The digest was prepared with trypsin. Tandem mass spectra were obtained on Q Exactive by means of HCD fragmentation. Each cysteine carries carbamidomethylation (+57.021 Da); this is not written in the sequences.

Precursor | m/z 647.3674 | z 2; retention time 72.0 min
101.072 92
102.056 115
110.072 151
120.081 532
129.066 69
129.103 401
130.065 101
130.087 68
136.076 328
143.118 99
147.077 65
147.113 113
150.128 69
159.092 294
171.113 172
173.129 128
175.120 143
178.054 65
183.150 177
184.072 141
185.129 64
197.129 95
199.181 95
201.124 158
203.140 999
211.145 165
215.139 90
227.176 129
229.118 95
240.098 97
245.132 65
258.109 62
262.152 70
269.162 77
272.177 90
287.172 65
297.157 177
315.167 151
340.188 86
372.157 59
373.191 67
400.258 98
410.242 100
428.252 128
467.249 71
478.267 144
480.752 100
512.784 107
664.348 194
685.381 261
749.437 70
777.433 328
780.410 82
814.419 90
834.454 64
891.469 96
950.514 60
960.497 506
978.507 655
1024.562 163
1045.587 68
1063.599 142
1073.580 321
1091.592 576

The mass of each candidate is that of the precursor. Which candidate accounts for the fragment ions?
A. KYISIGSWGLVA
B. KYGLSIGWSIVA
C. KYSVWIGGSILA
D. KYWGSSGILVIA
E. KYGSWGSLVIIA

C fits best.

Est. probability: 99%
Annotated peaks: 203.140 y2, 978.507 b9, 1091.592 b10, 960.497 b9-H2O, 136.076 imm Y, 777.433 b6, 1073.580 b10-H2O, 159.092 imm W, 664.348 b5, 171.113 int IG, 201.124 int SI, 315.167 int IGGS, 478.267 b4, 1063.599 a10, 227.176 int IL, 173.129 int SI-CO, 480.752 b9-H2O++, 143.118 int IG-CO, 891.469 b8, 199.181 int IL-CO, 749.437 a6, 373.191 int SVW, 185.129 y2-H2O, 834.454 b7, 950.514 a9